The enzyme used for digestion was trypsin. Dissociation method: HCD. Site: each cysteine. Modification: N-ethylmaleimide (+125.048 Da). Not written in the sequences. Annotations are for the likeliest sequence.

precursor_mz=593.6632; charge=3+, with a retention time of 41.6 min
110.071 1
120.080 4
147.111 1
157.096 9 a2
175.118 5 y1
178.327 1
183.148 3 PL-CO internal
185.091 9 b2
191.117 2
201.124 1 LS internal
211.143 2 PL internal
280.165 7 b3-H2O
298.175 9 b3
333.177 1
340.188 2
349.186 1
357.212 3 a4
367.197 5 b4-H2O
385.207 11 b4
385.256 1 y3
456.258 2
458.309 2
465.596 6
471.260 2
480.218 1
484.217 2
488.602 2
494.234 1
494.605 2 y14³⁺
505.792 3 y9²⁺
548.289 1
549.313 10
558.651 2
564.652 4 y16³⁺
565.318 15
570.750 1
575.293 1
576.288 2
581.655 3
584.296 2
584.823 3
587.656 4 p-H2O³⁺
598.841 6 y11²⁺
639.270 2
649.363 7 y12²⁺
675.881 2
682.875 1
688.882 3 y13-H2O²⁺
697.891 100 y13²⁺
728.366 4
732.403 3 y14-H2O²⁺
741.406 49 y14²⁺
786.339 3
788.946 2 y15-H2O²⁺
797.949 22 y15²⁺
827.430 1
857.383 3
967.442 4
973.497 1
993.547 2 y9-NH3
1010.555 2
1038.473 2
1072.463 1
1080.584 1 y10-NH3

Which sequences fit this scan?
SPLSPTVSPTSPSRPIR
Chance of being right: 99%
Alternative assignments: n/a